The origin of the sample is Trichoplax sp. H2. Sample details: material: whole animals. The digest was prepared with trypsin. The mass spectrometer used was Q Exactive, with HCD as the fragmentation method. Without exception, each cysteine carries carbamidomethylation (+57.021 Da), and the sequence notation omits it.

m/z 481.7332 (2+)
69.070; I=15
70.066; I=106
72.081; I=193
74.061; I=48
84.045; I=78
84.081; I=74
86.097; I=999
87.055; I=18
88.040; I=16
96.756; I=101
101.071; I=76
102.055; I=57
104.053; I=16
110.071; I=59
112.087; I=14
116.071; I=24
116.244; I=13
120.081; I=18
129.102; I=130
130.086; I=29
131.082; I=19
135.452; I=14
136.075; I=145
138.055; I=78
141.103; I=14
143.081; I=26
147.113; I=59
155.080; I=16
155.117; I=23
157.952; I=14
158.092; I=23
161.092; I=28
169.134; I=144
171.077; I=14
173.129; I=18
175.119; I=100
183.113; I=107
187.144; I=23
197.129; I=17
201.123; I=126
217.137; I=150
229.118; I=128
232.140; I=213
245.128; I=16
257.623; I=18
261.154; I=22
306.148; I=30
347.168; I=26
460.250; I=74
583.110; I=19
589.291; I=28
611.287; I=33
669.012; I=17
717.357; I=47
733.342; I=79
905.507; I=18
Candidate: LDGSELDGR with an M+1 precursor - 80% or LMEELDGR - 5%
Different peptides fit this precursor.
Precursor neutral mass: 961.452 Da (M+1 peak)
Labelled peaks (top candidate): 175.12 [y1], 232.14 [y2], 347.17 [y3], 460.25 [y4], 589.29 [y5], 733.34 [y7], 229.12 [b2], 158.09 [y1-17], 201.12 [a2], 84.05 [imm E-18], 86.10 [imm L/I], 88.04 [imm D], 102.06 [imm E], 112.09 [imm R-17]